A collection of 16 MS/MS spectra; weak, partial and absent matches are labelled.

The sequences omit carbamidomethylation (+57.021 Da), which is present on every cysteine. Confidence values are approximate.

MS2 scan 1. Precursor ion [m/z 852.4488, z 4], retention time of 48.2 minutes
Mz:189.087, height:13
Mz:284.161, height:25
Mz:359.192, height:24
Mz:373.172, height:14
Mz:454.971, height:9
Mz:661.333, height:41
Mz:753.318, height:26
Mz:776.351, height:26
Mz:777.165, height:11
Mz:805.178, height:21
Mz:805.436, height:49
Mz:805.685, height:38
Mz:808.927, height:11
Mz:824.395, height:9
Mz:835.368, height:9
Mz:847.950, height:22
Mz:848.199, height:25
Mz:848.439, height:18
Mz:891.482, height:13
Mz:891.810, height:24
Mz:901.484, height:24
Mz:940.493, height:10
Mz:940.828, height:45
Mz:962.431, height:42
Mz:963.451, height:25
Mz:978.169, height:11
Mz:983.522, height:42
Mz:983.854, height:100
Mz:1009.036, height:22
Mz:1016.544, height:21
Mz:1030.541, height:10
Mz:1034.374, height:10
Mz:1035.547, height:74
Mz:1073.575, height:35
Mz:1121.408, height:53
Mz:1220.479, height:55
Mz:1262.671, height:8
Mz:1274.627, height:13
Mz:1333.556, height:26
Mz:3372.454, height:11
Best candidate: STIGVEFATRSIQVDGKTIKAQIWDTAGQER at M+1
Reliability: 0.90
Molecular formula: C148H241N43O49; Theoretical neutral mass: 3404.7688 Da; Precursor neutral mass: 3405.766 Da (M+1 peak)
Peak identities: {"y26+++ isotope": 983.854, "y28+++": 1035.547, "y29++++ isotope": 805.436, "y25+++ isotope": 940.828, "y8": 962.431, "y26+++": 983.522, "y6": 661.333, "y29++++ 2nd isotope": 805.685, "y7": 776.351, "b3-H2O": 284.161, "precursor-NH3++++ isotope": 848.199, "y24+++ isotope": 891.810, "b4": 359.192, "y16++": 901.484, "precursor-NH3++++": 847.950, "y29++++": 805.178, "y27+++": 1016.544, "y11": 1274.627, "b2": 189.087, "y24+++": 891.482, "y14++": 808.927, "y25+++": 940.493, "b12": 1262.671}

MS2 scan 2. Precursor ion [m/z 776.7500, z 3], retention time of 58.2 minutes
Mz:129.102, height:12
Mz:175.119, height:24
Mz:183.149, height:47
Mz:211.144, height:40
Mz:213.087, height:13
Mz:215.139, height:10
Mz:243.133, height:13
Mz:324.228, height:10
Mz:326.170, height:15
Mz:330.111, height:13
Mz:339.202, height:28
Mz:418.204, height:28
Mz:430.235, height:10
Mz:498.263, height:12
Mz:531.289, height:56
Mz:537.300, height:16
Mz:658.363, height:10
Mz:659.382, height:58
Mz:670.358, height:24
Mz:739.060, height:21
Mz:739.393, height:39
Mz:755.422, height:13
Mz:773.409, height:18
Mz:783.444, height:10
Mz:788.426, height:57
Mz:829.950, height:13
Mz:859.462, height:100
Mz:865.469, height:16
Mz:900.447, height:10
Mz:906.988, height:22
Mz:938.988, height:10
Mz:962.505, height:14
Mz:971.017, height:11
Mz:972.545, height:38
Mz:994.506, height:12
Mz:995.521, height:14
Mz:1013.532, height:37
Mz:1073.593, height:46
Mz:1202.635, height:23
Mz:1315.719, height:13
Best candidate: LPLQM(+15.99)ALTELETLAEKLNER
Reliability: 0.90
Molecular formula: C101H174N26O34S; Theoretical neutral mass: 2327.2406 Da; Precursor neutral mass: 2327.228 Da
Peak identities: {"y7": 859.462, "y5": 659.382, "y6": 788.426, "y4": 531.289, "a2": 183.149, "y9": 1073.593, "b2": 211.144, "y19+++ isotope": 739.393, "y8": 972.545, "b9": 1013.532, "PLQ internal": 339.202, "y3": 418.204, "b6": 670.358, "y1": 175.119, "y10": 1202.635, "y16-CH4SO++": 906.988, "y19+++": 739.060, "y13++": 773.409, "y15++": 865.469, "y9++": 537.300, "b9-H2O": 995.521, "y14++": 829.950, "y11": 1315.719, "EL internal": 243.133, "precursor-CH4SO+++": 755.422, "y17-NH3++": 994.506, "y11++": 658.363, "y16++": 938.988, "b7": 783.444, "b3": 324.228, "y7++": 430.235, "LT internal": 215.139}

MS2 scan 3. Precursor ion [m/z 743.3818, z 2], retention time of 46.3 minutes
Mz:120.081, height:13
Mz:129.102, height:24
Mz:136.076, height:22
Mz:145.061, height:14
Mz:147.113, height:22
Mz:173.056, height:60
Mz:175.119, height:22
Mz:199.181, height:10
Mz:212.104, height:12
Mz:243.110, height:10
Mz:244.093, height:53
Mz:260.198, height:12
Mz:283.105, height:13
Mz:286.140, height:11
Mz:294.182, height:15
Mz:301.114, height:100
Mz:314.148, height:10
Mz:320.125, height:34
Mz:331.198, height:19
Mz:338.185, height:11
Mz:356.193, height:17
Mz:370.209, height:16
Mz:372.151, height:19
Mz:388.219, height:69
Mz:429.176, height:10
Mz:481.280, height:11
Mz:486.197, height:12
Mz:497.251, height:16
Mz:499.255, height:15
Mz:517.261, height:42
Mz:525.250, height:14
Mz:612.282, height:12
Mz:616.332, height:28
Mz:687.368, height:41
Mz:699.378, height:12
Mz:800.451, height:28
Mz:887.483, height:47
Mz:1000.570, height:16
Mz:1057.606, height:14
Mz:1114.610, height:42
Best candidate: (+43.01)-EAGAGGLSIAVEGPSK
Reliability: 0.99
Molecular formula: C62H104N18O24; Theoretical neutral mass: 1484.7471 Da; Precursor neutral mass: 1484.749 Da
Peak identities: {"b3": 301.114, "y4": 388.219, "b1": 173.056, "b2": 244.093, "y9": 887.483, "y5": 517.261, "y12": 1114.610, "y7": 687.368, "y8": 800.451, "y6": 616.332, "y1-H2O": 129.102, "y1": 147.113, "y3": 331.198, "b4": 372.151, "y4-H2O": 370.209, "y10": 1000.570, "y5-H2O": 499.255, "a1": 145.061, "b3-H2O": 283.105, "b6": 486.197, "VEG internal": 286.140, "GAGG internal": 243.110, "b5": 429.176}

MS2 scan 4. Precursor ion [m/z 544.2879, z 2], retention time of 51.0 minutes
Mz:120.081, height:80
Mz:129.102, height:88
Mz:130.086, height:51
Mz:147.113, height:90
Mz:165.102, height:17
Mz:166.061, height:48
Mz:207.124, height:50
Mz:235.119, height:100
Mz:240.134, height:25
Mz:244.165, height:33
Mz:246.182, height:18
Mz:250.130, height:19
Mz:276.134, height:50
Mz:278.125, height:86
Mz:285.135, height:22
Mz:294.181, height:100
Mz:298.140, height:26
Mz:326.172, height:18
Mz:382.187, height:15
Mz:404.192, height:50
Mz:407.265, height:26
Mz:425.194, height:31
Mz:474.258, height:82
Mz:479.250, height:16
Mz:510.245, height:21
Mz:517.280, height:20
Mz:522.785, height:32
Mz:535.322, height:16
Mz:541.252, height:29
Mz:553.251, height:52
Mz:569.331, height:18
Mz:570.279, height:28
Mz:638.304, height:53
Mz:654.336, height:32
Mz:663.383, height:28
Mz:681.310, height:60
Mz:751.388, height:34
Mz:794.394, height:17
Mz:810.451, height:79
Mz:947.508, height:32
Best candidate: (+43.01)-PHFQQLFK
Reliability: 0.99
Molecular formula: C52H74N14O12; Theoretical neutral mass: 1086.5611 Da; Precursor neutral mass: 1086.561 Da
Peak identities: {"y2": 294.181, "y1": 147.113, "y1-H2O": 129.102, "b2": 278.125, "y7++": 474.258, "immonium F": 120.081, "y6": 810.451, "b5": 681.310, "b4": 553.251, "y1-NH3": 130.086, "FQQ internal": 404.192, "FQ internal": 276.134, "y7": 947.508, "b3": 425.194, "HFQQ internal": 541.252, "y5": 663.383, "y3": 407.265, "HF internal": 285.135, "FQQL internal": 517.280, "a2": 250.130, "b6": 794.394, "y4": 535.322}

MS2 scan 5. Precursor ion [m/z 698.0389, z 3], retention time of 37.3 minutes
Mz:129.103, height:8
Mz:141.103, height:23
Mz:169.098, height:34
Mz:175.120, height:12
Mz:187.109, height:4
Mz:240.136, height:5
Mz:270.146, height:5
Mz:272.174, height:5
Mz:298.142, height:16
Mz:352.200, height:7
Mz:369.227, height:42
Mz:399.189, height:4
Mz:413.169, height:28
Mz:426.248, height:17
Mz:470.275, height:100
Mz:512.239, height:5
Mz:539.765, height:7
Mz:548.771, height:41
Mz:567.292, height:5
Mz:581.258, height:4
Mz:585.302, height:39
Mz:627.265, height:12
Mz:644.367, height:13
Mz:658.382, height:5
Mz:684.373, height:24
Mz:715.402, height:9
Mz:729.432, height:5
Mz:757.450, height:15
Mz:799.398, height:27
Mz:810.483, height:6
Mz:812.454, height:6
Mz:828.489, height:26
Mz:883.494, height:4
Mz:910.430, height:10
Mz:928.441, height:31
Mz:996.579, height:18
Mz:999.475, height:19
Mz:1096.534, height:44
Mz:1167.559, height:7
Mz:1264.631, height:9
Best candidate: VKESSIIAPAPAEDVDTPPR
Reliability: 0.99
Molecular formula: C91H150N24O32; Theoretical neutral mass: 2091.0848 Da; Precursor neutral mass: 2091.095 Da
Peak identities: {"y4": 470.275, "y10": 1096.534, "y3": 369.227, "y10++": 548.771, "y5": 585.302, "AP internal": 169.098, "y8": 928.441, "PAED internal": 413.169, "y7": 799.398, "b8": 828.489, "y6": 684.373, "AP-CO internal": 141.103, "y9": 999.475, "b10": 996.579, "PAE internal": 298.142, "b7": 757.450, "b6": 644.367, "y1": 175.120, "PAEDVD internal": 627.265, "y8-H2O": 910.430, "y12": 1264.631, "y10-H2O++": 539.765, "y3-NH3": 352.200, "b8-H2O": 810.483, "APA internal": 240.136, "y2": 272.174, "y5-H2O": 567.292, "PAEDV internal": 512.239, "PAPAED internal": 581.258}

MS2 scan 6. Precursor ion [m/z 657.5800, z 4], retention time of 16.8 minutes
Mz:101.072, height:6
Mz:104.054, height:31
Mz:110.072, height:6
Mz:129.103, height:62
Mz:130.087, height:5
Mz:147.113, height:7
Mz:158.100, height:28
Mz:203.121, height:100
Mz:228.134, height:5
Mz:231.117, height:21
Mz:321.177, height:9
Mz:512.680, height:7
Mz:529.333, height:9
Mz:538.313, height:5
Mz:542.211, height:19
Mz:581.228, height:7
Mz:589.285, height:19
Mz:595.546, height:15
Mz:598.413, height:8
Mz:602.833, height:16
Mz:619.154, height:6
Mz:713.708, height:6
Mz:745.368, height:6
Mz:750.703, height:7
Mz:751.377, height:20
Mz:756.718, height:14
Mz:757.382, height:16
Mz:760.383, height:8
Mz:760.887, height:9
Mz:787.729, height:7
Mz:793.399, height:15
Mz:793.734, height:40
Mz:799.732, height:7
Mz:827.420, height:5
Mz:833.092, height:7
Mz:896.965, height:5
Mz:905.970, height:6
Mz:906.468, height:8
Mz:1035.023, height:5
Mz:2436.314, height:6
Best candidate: MVQ(+0.98)EAEKYKAEDEKQRDKVSSK
Reliability: 0.70
Could also be: MVQEAEKYKAEDEKQRDKVSSK at M+1 [0.20]
Deamidation and a 13C precursor both add about 1 Da.
Precursor neutral mass: 2626.291 Da
Peak identities (best match): {"a2": 203.121, "y1-H2O": 129.103, "immonium M": 104.054, "b2": 231.117, "y13-H2O++": 751.377, "y10++": 602.833, "y19+++": 756.718, "y3": 321.177, "y13++ isotope": 760.887, "y13++": 760.383, "y15++ isotope": 906.468, "y20+++": 799.732, "y1": 147.113, "y18+++": 713.708, "y15++": 905.970, "immonium Q": 101.072, "y15-H2O++": 896.965, "y1-NH3": 130.087, "y9++": 538.313}

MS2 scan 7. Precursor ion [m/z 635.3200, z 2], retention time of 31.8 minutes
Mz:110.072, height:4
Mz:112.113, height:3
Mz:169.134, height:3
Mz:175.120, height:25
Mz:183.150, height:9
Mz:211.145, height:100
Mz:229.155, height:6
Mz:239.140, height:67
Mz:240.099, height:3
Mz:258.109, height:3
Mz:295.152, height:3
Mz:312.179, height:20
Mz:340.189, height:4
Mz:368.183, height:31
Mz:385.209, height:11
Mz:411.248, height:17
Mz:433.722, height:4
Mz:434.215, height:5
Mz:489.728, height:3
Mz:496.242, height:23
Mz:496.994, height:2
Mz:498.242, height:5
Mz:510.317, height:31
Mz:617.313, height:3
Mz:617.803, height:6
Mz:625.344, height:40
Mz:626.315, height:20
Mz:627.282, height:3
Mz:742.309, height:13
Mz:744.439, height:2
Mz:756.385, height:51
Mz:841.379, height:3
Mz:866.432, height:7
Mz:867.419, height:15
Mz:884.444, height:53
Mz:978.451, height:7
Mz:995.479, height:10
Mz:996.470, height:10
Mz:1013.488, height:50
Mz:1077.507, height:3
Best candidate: (+42.01)-TLEQMDVVHR
Reliability: 0.99
Molecular formula: C53H88N16O18S; Theoretical neutral mass: 1268.6183 Da; Precursor neutral mass: 1268.625 Da
Peak identities: {"b2-H2O": 239.140, "y7": 884.444, "y6": 756.385, "y8": 1013.488, "y5": 625.344, "b3-H2O": 368.183, "y4": 510.317, "y1": 175.120, "b4-H2O": 496.242, "y2": 312.179, "precursor-H2O++": 626.315, "y3": 411.248, "y7-NH3": 867.419, "b6-H2O": 742.309, "y8-NH3": 996.470, "y8-H2O": 995.479, "y7-H2O": 866.432, "a2": 229.155, "y8-H2O++": 498.242, "y7-NH3++": 434.215, "y7-H2O++": 433.722, "immonium H": 110.072, "EQ-H2O internal": 240.099, "b5-H2O": 627.282, "y2-NH3": 295.152, "EQ internal": 258.109, "b7-H2O": 841.379, "b9-H2O": 1077.507}

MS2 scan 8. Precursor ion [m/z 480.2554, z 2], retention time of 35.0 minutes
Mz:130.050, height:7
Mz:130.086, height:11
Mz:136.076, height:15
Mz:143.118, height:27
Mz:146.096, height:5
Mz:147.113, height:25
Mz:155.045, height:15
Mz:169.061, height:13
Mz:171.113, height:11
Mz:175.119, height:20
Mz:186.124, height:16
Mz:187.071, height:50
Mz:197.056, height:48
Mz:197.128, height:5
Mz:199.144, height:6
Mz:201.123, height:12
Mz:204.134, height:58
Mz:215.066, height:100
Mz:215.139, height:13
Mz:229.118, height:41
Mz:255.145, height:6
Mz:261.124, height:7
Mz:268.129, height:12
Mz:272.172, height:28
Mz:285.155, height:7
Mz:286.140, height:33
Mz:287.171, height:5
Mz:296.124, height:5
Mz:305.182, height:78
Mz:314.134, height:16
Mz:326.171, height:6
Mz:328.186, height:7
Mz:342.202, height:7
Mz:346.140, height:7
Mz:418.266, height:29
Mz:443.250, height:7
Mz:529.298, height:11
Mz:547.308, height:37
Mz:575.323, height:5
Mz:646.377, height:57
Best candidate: (+42.01)-DGVVEITGK
Reliability: 0.99
Molecular formula: C41H70N10O16; Theoretical neutral mass: 958.4971 Da; Precursor neutral mass: 958.496 Da
Peak identities: {"b2": 215.066, "y3": 305.182, "y2": 204.134, "y6": 646.377, "a2": 187.071, "b2-H2O": 197.056, "VE internal": 229.118, "y5": 547.308, "a3": 286.140, "y4": 418.266, "y1": 147.113, "y2-H2O": 186.124, "b3": 314.134, "IT internal": 215.139, "y4-NH3++": 201.123, "y5-H2O": 529.298, "y1-NH3": 130.086, "a1": 130.050, "VEIT internal": 443.250, "VEI internal": 342.202, "VVE internal": 328.186, "VV internal": 199.144, "b3-H2O": 296.124, "IT-H2O internal": 197.128, "y3-H2O": 287.171}

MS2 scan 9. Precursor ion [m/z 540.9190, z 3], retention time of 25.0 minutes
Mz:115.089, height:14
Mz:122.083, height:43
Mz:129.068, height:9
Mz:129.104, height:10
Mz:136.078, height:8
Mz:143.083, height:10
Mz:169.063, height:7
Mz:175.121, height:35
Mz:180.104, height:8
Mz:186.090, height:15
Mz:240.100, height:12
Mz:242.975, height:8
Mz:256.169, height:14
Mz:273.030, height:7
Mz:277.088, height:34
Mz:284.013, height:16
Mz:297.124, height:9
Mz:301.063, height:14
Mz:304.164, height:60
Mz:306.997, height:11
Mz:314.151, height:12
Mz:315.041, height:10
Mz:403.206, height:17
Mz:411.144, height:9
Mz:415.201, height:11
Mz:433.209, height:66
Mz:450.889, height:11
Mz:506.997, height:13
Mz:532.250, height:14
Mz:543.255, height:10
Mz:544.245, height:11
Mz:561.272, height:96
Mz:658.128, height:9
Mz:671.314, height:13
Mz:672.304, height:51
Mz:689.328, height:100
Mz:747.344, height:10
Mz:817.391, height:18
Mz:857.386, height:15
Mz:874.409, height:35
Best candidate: AALM(+15.99)ESQGQQQEER
Reliability: 0.99
Molecular formula: C63H105N21O27S; Theoretical neutral mass: 1619.7209 Da; Precursor neutral mass: 1619.735 Da
Peak identities: {"y5": 689.328, "y4": 561.272, "y3": 433.209, "y2": 304.164, "y5-NH3": 672.304, "y7": 874.409, "y1": 175.121, "M(+15.99)E internal": 277.088, "y6": 817.391, "b4": 403.206, "QG internal": 186.090, "y7-NH3": 857.386, "b3": 256.169, "a2": 115.089, "b5": 532.250, "y5-H2O": 671.314, "QGQ internal": 314.151, "y4-NH3": 544.245, "y3-H2O": 415.201, "b7": 747.344, "b2": 143.083, "y4-H2O": 543.255}

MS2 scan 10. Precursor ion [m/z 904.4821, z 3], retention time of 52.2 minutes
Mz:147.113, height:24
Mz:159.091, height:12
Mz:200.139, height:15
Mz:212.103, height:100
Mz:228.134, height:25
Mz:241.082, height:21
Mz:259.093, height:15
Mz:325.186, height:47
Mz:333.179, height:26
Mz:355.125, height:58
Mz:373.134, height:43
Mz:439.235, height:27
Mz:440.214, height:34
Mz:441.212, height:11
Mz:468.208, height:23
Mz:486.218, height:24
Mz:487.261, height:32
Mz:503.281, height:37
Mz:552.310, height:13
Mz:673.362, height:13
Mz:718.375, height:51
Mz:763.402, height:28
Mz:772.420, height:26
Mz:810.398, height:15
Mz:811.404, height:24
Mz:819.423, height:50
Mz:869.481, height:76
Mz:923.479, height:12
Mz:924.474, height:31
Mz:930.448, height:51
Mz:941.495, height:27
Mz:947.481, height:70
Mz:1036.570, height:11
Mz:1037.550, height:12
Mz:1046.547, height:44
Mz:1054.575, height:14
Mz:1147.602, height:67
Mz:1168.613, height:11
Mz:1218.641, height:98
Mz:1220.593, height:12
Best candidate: EENIQTLLINPNIATVQTSQGLADK at M+1
Reliability: 0.90
Molecular formula: C116H196N32O42; Theoretical neutral mass: 2709.4185 Da; Precursor neutral mass: 2710.424 Da (M+1 peak)
Peak identities: {"NP internal": 212.103, "y12": 1218.641, "y9": 947.481, "y11": 1147.602, "b3-H2O": 355.125, "y7": 718.375, "y9-NH3": 930.448, "y8": 819.423, "INP internal": 325.186, "y10": 1046.547, "b3": 373.134, "y5": 503.281, "b8-NH3": 924.474, "y15-NH3++": 763.402, "b8": 941.495, "y3": 333.179, "NI internal": 228.134, "b7-H2O isotope": 811.404, "y1": 147.113, "b4": 486.218, "b4-H2O": 468.208, "b2-H2O": 241.082, "b2": 259.093, "NI-CO internal": 200.139, "b7-H2O": 810.398, "b9": 1054.575, "b9-NH3": 1037.550, "b8-H2O": 923.479, "b9-H2O": 1036.570, "b10": 1168.613}

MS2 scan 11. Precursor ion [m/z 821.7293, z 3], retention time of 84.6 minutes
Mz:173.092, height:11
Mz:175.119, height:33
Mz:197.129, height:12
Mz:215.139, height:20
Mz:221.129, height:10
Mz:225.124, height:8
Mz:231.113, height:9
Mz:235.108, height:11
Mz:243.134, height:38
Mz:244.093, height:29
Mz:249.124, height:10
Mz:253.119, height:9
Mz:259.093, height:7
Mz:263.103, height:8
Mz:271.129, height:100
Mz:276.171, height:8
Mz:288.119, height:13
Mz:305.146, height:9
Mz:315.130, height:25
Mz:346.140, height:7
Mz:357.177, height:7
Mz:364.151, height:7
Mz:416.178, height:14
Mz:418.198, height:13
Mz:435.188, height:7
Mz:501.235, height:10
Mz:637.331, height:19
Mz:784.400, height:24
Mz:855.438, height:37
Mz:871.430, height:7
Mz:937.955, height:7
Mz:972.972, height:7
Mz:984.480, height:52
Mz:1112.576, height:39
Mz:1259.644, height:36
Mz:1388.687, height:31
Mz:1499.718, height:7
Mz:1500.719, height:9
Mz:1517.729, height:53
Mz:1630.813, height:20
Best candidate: (+42.01)-IDFTADQIEEFKEAFSLFDR
Reliability: 0.99
Molecular formula: C113H163N25O37; Theoretical neutral mass: 2462.1642 Da; Precursor neutral mass: 2462.166 Da
Peak identities: {"b2": 271.129, "y12": 1517.729, "y8": 984.480, "y9": 1112.576, "a2": 243.134, "y7": 855.438, "y10": 1259.644, "y1": 175.119, "y11": 1388.687, "DQ internal": 244.093, "ADQ internal": 315.130, "y6": 784.400, "y13": 1630.813, "y5": 637.331, "TADQ internal": 416.178, "b3": 418.198, "TAD internal": 288.119, "FS internal": 235.108, "TA internal": 173.092, "FT internal": 249.124, "b4-H2O": 501.235, "FT-CO internal": 221.129, "b2-H2O": 253.119, "y12-H2O isotope": 1500.719, "FT-H2O internal": 231.113, "DF internal": 263.103, "FK internal": 276.171, "DQI internal": 357.177, "y12-H2O": 1499.718, "DFTA internal": 435.188, "y14-NH3++": 871.430, "DFT-H2O internal": 346.140, "y16++": 972.972, "EE internal": 259.093, "DFT internal": 364.151}

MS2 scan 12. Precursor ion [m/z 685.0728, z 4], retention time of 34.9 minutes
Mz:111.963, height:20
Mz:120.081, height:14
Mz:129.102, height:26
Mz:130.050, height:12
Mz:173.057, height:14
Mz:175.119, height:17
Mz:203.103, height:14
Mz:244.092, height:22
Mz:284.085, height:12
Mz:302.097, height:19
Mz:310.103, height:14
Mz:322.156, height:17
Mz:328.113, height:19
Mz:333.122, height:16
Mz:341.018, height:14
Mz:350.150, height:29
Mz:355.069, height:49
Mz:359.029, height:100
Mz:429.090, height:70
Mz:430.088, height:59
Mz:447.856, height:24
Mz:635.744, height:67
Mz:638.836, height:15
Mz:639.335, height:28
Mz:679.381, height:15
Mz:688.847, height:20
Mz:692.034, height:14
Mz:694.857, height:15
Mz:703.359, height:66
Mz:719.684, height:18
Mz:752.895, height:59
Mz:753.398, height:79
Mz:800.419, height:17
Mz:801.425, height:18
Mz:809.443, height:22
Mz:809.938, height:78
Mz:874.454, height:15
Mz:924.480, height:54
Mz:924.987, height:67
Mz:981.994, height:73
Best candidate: DGEDQTQDTELVETRPAGDRTFQK at M+1
Reliability: 0.90
Molecular formula: C112H178N34O46; Theoretical neutral mass: 2735.2634 Da; Precursor neutral mass: 2736.262 Da (M+1 peak)
Peak identities: {"y13++ isotope": 753.398, "y14++ isotope": 809.938, "y17++": 981.994, "y16++ isotope": 924.987, "y12++": 703.359, "y13++": 752.895, "y16++": 924.480, "y11++ isotope": 639.335, "y1-H2O": 129.102, "AGD internal": 244.092, "y14++": 809.443, "b3": 302.097, "y5": 679.381, "y11++": 638.836, "b2": 173.057, "immonium F": 120.081, "b3-H2O": 284.085}

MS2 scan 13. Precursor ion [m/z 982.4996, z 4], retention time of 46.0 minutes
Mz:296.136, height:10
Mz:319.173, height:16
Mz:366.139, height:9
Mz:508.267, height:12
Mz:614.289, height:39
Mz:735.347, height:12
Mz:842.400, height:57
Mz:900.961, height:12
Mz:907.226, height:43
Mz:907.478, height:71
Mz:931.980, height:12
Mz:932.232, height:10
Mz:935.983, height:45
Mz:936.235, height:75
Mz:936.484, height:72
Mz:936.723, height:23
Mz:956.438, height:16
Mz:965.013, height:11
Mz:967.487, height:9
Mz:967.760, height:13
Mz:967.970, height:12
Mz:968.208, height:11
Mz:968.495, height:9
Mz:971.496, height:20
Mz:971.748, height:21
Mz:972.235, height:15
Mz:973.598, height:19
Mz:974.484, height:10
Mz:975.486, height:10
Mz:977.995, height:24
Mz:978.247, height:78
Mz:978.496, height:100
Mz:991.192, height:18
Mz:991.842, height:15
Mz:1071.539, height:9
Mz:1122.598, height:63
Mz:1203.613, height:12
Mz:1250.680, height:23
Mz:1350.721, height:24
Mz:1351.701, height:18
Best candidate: ADDANVVRDRDLEVDTTLKSLSQQIENIRSPEGSR
Reliability: 0.60
Precursor neutral mass: 3925.969 Da
Peak identities: {"precursor-NH3++++ isotope": 978.496, "precursor-NH3++++": 978.247, "y33++++ isotope": 936.235, "y33++++ 2nd isotope": 936.484, "y32++++ isotope": 907.478, "y20++": 1122.598, "b15++": 842.400, "y33++++": 935.983, "y32++++": 907.226, "b11++": 614.289, "y24++": 1350.721, "precursor-H2O++++": 977.995, "b26+++": 971.496, "y26+++": 991.192, "y3": 319.173, "b9": 956.438, "y16++": 900.961, "b13++": 735.347, "b32+++": 1203.613, "y9++": 508.267, "y17++": 965.013}

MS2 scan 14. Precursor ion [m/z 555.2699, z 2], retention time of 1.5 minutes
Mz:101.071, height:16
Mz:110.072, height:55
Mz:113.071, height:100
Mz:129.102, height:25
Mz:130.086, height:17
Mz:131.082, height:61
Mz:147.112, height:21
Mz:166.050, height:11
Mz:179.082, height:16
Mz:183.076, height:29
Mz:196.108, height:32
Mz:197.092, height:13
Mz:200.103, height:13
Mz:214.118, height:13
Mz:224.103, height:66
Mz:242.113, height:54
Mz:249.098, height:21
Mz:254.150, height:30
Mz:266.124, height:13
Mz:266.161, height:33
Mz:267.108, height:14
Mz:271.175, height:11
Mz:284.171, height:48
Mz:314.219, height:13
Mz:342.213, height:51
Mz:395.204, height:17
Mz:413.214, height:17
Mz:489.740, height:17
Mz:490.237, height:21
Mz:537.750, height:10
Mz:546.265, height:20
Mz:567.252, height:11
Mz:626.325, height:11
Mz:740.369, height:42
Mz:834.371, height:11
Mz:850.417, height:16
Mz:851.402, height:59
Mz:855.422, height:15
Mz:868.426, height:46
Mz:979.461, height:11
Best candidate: (+42.01)-AQQNNVEHK
Reliability: 0.99
Molecular formula: C45H72N16O17; Theoretical neutral mass: 1108.5261 Da; Precursor neutral mass: 1108.525 Da
Peak identities: {"b2-H2O": 224.103, "y7-NH3": 851.402, "immonium H": 110.072, "b2": 242.113, "y2": 284.171, "y7": 868.426, "y6": 740.369, "y2-H2O": 266.161, "y1-H2O": 129.102, "y8-NH3++": 490.237, "EH-H2O internal": 249.098, "y1": 147.112, "precursor-H2O++": 546.265, "y3": 413.214, "y8-H2O++": 489.740, "y3-H2O": 395.204, "y1-NH3": 130.086, "immonium Q": 101.071, "y7-H2O": 850.417, "EH internal": 267.108, "a2": 214.118, "y8-NH3": 979.461, "y5": 626.325}

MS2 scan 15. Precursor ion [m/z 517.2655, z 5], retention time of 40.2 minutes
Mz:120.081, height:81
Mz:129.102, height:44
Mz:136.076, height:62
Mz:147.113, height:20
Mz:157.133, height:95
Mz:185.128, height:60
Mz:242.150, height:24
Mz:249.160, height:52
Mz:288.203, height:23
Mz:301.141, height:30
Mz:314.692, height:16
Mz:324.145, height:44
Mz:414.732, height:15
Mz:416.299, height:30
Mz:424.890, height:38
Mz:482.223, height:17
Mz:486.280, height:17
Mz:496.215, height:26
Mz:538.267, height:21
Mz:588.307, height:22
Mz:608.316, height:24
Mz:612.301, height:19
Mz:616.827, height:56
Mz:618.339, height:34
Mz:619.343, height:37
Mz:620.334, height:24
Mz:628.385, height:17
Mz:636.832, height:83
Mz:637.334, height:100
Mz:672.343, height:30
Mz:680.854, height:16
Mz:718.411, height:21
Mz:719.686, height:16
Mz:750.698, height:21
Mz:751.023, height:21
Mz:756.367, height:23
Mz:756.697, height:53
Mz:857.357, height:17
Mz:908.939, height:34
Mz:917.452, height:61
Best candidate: LALQWHPDNFQNEEEKKKAEK
Reliability: 0.90
Molecular formula: C115H176N32O36; Theoretical neutral mass: 2581.2925 Da; Precursor neutral mass: 2581.291 Da
Peak identities: {"a2": 157.133, "immonium F": 120.081, "y15++": 917.452, "b2": 185.128, "y10++": 616.827, "y1-H2O": 129.102, "y15-NH3++": 908.939, "y11-NH3++": 672.343, "y10-NH3++": 608.316, "b9++": 538.267, "y1": 147.113, "y8-H2O++": 486.280, "y17+++": 719.686, "y11++": 680.854, "b7-H2O++": 414.732}

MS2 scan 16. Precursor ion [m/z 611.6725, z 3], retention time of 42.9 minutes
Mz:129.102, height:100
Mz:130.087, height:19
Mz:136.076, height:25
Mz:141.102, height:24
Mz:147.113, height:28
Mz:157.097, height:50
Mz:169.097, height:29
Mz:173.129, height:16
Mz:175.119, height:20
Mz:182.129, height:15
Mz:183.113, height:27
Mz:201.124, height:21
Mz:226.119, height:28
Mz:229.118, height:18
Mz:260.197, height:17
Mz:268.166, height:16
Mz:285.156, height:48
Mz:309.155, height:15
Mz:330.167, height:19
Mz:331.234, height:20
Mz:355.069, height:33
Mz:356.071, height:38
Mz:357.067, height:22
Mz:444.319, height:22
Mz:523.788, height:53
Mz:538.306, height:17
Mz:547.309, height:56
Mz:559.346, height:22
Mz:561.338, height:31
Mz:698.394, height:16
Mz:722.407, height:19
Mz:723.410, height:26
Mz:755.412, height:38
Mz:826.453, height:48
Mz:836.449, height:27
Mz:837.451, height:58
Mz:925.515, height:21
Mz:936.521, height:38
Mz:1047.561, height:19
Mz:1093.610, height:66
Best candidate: APQTVELPAVAGHTLTAR at M+1
Reliability: 0.90
Molecular formula: C80H134N24O25; Theoretical neutral mass: 1830.9952 Da; Precursor neutral mass: 1831.996 Da (M+1 peak)
Peak identities: {"y11": 1093.610, "b8 isotope": 837.451, "y11++": 547.309, "y8": 826.453, "y7": 755.412, "y5": 561.338, "b2": 169.097, "b8": 836.449, "a2": 141.102, "y9": 925.515, "y1": 175.119, "TVE internal": 330.167, "y11-H2O++": 538.306, "y6": 698.394, "PAV internal": 268.166}

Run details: This sample is of Homo sapiens origin. Digested with trypsin. How were the ions fragmented? By HCD.